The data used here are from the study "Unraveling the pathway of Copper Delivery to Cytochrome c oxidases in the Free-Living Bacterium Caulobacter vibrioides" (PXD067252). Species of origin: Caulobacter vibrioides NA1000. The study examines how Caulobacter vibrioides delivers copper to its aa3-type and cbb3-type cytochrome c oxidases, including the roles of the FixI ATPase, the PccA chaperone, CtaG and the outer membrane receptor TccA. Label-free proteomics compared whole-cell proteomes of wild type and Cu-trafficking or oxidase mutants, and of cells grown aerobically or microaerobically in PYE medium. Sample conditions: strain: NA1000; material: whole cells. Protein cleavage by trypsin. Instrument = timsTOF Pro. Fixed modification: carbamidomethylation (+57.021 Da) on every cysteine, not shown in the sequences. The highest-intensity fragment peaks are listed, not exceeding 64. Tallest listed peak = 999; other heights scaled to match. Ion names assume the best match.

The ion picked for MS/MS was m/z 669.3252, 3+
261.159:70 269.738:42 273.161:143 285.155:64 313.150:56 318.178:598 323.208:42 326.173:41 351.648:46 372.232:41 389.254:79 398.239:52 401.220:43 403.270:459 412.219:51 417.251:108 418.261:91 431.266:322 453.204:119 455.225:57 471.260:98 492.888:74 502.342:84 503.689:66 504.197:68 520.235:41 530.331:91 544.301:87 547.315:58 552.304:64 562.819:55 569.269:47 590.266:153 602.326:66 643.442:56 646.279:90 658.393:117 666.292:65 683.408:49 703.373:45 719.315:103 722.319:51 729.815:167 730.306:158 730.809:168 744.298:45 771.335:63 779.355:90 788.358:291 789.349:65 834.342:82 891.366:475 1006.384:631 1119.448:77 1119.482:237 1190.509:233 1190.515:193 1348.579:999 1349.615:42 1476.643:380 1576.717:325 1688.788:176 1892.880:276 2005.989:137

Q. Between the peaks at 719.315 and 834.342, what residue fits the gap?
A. The step is 115.027; aspartate (D) has residue mass 115.027 and matches it.

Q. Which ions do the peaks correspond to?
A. 453.204 [y3]; 590.266 [y4]; 719.315 [y5]; 834.342 [y6]; 891.366 [y7]; 1006.384 [y8]; 503.689 [y8²⁺]; 1119.482 [y9]; 1190.509 [y10]; 646.279 [y11²⁺]; 1348.579 [y12]; 1476.643 [y13]; 788.358 [y14²⁺]; 1688.788 [y15]; 1892.880 [y17]; 318.178 [b3]; 431.266 [b4]; 530.331 [b5]; 658.393 [b6]; 351.648 [y5-NH3²⁺]; 729.815 [y13-H2O²⁺]; 730.306 [y13-NH3²⁺]; 779.355 [y14-H2O²⁺]; 403.270 [a4]; 502.342 [a5]; 261.159 [internal FI]; 285.155 [internal VQG]; 398.239 [internal IVQG]; 417.251 [internal GFIV]; 730.809 [y13-NH3²⁺ M+1]

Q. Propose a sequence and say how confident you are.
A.
#1 IGFIVQGTAIDGDEHYDR (99%)

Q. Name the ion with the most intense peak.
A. You are looking at y12 at m/z 1348.579, which corresponds to the last 12 residues (GTAIDGDEHYDR), charge 1+.

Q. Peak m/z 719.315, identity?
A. m/z 719.315 is due to y5, that is, the last 5 residues (EHYDR), charge 1+.

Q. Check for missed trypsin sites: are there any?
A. No, none.